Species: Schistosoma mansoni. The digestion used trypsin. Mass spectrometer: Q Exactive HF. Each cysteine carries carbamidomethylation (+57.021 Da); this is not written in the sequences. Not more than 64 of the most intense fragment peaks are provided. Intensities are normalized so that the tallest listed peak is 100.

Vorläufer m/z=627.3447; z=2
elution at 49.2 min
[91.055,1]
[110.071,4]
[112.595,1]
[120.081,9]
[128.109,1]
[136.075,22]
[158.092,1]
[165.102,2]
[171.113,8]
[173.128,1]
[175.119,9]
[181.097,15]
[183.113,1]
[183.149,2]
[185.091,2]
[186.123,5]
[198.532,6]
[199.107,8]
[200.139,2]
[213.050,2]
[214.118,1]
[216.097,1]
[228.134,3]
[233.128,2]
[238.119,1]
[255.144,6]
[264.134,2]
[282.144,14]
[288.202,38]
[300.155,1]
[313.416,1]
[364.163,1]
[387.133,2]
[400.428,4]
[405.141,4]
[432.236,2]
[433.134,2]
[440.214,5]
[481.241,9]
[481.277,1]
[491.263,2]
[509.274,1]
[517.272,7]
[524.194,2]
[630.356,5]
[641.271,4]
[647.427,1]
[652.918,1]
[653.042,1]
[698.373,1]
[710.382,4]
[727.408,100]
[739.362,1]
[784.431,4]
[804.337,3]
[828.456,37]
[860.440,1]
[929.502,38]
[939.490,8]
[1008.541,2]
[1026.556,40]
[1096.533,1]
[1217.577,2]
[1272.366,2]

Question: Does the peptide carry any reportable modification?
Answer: None.

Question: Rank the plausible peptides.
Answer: {"GGLPTTPINDLR": 0.99}

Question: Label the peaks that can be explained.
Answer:
175.119	y1
288.202	y2
517.272	y4
630.356	y5
727.408	y6
828.456	y7
929.502	y8
1026.556	y9
228.134	b3
158.092	y1-NH3
710.382	y6-NH3
1008.541	y9-H2O
509.274	b6-H2O
200.139	a3
171.113	int. GL
181.097	int. PT-H2O
199.107	int. PT
282.144	int. PTT-H2O
300.155	int. PTT
440.214	int. PIND

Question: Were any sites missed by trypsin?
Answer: No, none.

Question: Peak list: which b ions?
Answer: b3.

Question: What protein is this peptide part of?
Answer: Adducin related protein (A0A5K4EIA9), residues 72 to 83.

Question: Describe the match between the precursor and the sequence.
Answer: Using the theoretical m/z of 627.3461, one obtains an error of -2.2 ppm.